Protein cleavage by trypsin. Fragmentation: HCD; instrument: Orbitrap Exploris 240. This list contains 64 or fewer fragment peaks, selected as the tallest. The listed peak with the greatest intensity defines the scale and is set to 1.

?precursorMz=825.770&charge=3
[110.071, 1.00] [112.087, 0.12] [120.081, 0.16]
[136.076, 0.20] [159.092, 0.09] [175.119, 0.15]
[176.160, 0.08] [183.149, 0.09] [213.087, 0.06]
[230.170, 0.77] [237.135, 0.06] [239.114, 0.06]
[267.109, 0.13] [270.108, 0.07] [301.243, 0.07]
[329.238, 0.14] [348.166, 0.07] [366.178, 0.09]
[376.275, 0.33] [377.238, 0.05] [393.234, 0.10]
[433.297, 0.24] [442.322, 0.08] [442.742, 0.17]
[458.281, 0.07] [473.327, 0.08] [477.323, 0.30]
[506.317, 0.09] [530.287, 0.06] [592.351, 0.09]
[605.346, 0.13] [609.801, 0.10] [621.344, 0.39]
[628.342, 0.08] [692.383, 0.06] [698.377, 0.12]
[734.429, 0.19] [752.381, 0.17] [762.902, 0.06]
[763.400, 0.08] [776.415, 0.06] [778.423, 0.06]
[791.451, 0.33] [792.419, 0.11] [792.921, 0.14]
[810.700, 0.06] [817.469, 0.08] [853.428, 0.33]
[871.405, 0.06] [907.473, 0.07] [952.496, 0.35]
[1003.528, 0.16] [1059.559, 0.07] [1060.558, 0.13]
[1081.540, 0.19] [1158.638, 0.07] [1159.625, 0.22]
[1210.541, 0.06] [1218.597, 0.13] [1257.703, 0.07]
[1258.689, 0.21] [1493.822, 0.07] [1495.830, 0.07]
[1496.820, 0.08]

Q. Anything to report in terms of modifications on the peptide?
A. Yes, the peptide has a TMT 6/10/11-plex tag on the N-terminus, carbamidomethylation on C15 and a TMT 6/10/11-plex tag on K18.

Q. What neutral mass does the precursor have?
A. From (m/z − 1.00728) × 3 we get 2474.288 Da.

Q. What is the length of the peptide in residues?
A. The peptide is 18 residues long.

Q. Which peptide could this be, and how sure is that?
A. [+229.1629]-YIDLGPNGVVHEVTC[+57.0215]DTK[+229.1629] - almost certain, 99%

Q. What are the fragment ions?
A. 376.275 is y(1) | 477.323 is y(2) | 592.351 is y(3) | 752.381 is y(4) | 853.428 is y(5) | 952.496 is y(6) | 1081.540 is y(7) | 1218.597 is y(8) | 609.801 is y(8)++ | 393.234 is b(1) | 506.317 is b(2) | 621.344 is b(3) | 734.429 is b(4) | 791.451 is b(5) | 1059.559 is b(8) | 1158.638 is b(9) | 1257.703 is b(10) | 237.135 is internal-VH | 239.114 is internal-HE-CO | 267.109 is internal-HE | 348.166 is internal-VHE-H2O | 366.178 is internal-VHE | 110.071 is immonium H | 136.076 is immonium Y | 230.170 is whole tag

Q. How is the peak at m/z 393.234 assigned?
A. Assignment for m/z 393.234: b(1), i.e. the first residue (Y), charge 1+.